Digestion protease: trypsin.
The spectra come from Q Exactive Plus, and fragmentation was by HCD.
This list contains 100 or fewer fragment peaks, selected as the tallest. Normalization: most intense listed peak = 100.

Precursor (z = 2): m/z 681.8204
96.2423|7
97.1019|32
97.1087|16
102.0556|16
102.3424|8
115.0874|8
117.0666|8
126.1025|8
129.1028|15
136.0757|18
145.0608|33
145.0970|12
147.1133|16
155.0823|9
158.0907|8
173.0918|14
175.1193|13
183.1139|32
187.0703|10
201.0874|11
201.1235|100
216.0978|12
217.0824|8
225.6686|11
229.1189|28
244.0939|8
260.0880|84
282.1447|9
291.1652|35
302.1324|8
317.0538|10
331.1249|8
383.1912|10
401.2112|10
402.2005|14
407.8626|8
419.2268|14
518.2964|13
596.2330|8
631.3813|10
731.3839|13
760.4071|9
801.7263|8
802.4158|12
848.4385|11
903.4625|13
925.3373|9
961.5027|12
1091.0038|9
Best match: SGDAETAAYDNIK(+8) (confident)
Formula: C50[13C]6H87N13[15N]2O24; Theoretical neutral mass: 1361.6190 Da; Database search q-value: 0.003; Measured neutral mass: 1361.626 Da; Residues the ladder does not order: S1-G2, A8-K13
Assignments: 731.3839 y(6) | 802.4158 y(7) | 903.4625 y(8) | 145.0608 b(2) | 260.0880 b(3) | 331.1249 b(4) | 117.0666 a(2) | 244.0939 GDA internal | 302.1324 AET internal | 102.0556 immonium E | 136.0757 immonium Y